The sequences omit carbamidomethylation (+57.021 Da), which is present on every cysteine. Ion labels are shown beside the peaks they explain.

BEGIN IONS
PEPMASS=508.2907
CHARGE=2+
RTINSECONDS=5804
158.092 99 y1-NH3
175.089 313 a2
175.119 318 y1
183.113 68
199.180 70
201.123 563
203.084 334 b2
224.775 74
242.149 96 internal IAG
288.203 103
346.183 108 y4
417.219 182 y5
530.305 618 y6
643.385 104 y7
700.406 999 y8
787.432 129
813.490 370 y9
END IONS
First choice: AMIGIIAGGGR
Estimated probability: 99%
Elemental formula: C43H78N14O12S; Calculated mass: 1014.5644 Da; Error: +2.4 ppm; Explained intensity: 78%; Stretches of unproven order: A1-M2

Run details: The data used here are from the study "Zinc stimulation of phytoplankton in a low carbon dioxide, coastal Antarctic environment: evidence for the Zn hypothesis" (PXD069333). Conditions of this sample: organism: marine phytoplankton community (marine metagenome); material: seawater particulate biomass on GFF filter; setting: coastal Antarctic surface ocean, shipboard incubation. The protease here was trypsin. Data were collected on Orbitrap Fusion.